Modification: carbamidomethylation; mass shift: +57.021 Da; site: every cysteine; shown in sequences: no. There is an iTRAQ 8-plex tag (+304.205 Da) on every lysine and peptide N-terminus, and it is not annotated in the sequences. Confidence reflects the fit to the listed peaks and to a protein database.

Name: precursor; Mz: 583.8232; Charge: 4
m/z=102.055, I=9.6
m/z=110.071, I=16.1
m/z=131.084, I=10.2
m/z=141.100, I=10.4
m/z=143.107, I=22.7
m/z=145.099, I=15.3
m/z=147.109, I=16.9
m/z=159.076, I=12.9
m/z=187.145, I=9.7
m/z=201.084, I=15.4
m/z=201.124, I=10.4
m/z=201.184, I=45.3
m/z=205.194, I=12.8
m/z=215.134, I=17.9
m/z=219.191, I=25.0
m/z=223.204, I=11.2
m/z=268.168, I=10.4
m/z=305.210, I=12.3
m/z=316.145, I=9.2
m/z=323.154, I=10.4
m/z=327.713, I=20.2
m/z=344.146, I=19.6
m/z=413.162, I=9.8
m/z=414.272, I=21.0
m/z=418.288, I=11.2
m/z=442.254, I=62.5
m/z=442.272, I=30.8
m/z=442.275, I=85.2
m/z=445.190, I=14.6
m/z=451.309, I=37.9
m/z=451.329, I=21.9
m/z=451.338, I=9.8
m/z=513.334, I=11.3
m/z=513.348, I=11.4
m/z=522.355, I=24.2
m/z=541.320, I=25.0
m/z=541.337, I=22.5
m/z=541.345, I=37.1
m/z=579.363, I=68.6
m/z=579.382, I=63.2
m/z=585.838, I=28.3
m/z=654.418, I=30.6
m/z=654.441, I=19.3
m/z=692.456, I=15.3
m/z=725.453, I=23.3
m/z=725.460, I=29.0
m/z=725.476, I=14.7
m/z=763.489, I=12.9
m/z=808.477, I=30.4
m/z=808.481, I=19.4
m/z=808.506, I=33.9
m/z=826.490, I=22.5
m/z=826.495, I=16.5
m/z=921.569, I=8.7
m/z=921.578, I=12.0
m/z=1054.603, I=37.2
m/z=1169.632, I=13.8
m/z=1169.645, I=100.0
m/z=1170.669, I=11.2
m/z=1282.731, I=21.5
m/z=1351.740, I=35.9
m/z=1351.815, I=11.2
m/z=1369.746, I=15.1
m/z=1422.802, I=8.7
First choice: HVLATLDDLSAEALGAK
Confidence: 0.99
Theoretical neutral mass: 2331.3259 Da | Precursor error: -26.7 ppm | Intensity explained: 44% | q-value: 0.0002 | Measured neutral mass: 2331.264 Da
Fragment matches:
m/z=102.055, I=9.6 <imm E>
m/z=110.071, I=16.1 <imm H>
m/z=131.084, I=10.2 <unknown>
m/z=141.100, I=10.4 <unknown>
m/z=143.107, I=22.7 <unknown>
m/z=145.099, I=15.3 <unknown>
m/z=147.109, I=16.9 <unknown>
m/z=159.076, I=12.9 <unknown>
m/z=187.145, I=9.7 <unknown>
m/z=201.084, I=15.4 <unknown>
m/z=201.124, I=10.4 <unknown>
m/z=201.184, I=45.3 <unknown>
m/z=205.194, I=12.8 <unknown>
m/z=215.134, I=17.9 <unknown>
m/z=219.191, I=25.0 <unknown>
m/z=223.204, I=11.2 <unknown>
m/z=268.168, I=10.4 <unknown>
m/z=305.210, I=12.3 <whole tag>
m/z=316.145, I=9.2 <unknown>
m/z=323.154, I=10.4 <unknown>
m/z=327.713, I=20.2 <b3^2>
m/z=344.146, I=19.6 <unknown>
m/z=413.162, I=9.8 <unknown>
m/z=414.272, I=21.0 <a1>
m/z=418.288, I=11.2 <unknown>
m/z=442.254, I=62.5 <unknown>
m/z=442.272, I=30.8 <b1>
m/z=442.275, I=85.2 <unknown>
m/z=445.190, I=14.6 <internal TLDD>
m/z=451.309, I=37.9 <y1>
m/z=451.329, I=21.9 <unknown>
m/z=451.338, I=9.8 <unknown>
m/z=513.334, I=11.3 <unknown>
m/z=513.348, I=11.4 <a2>
m/z=522.355, I=24.2 <y2>
m/z=541.320, I=25.0 <unknown>
m/z=541.337, I=22.5 <b2>
m/z=541.345, I=37.1 <unknown>
m/z=579.363, I=68.6 <unknown>
m/z=579.382, I=63.2 <y3>
m/z=585.838, I=28.3 <unknown>
m/z=654.418, I=30.6 <b3>
m/z=654.441, I=19.3 <unknown>
m/z=692.456, I=15.3 <y4>
m/z=725.453, I=23.3 <unknown>
m/z=725.460, I=29.0 <b4>
m/z=725.476, I=14.7 <unknown>
m/z=763.489, I=12.9 <y5>
m/z=808.477, I=30.4 <unknown>
m/z=808.481, I=19.4 <unknown>
m/z=808.506, I=33.9 <b5-18>
m/z=826.490, I=22.5 <unknown>
m/z=826.495, I=16.5 <b5>
m/z=921.569, I=8.7 <unknown>
m/z=921.578, I=12.0 <b6-18>
m/z=1054.603, I=37.2 <b7>
m/z=1169.632, I=13.8 <unknown>
m/z=1169.645, I=100.0 <b8>
m/z=1170.669, I=11.2 <unknown>
m/z=1282.731, I=21.5 <b9>
m/z=1351.740, I=35.9 <b10-18>
m/z=1351.815, I=11.2 <unknown>
m/z=1369.746, I=15.1 <b10>
m/z=1422.802, I=8.7 <b11-18>

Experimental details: Sample species: Arachis hypogaea. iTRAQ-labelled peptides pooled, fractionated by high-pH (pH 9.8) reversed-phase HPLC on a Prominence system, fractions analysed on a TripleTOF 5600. Conditions of this sample: run type: fraction series; material: shell; extract: high-pH reversed-phase peptide fraction; itraq channels: mixed treatment conditions. Peptides were generated by digestion with trypsin. MS used: TripleTOF 5600.